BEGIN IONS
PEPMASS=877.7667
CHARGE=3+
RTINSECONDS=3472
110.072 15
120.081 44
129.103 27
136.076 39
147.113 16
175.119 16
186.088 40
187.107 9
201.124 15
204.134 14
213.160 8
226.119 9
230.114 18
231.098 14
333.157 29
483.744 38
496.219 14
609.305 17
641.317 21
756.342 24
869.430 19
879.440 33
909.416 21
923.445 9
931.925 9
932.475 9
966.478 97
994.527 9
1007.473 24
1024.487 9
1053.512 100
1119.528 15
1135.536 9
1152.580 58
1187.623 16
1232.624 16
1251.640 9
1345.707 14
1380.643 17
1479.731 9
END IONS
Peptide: GQFYLDAQTGALDVVSPLDYETTK
Assignment confidence: confident, 99%
PTMs: none
Elemental formula: C118H179N27O41
Calculated mass: 2630.2752 Da
Bonds covered: 13 of 23
Protein's organism: Homo sapiens
Ions assigned: 120.081 = immonium F; 129.103 = y1-H2O; 136.076 = immonium Y; 147.113 = y1; 186.088 = b2; 187.107 = int. VS; 230.114 = int. QT; 231.098 = int. ET; 333.157 = b3; 483.744 = y8^2+; 496.219 = b4; 609.305 = b5; 641.317 = y5; 756.342 = y6; 869.430 = y7; 966.478 = y8; 1024.487 = b9; 1053.512 = y9; 1152.580 = y10; 1251.640 = y11; 1380.643 = b13; 1479.731 = b14

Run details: Source organism: Homo sapiens. The proteins were cleaved with trypsin. The spectra were recorded with HCD fragmentation.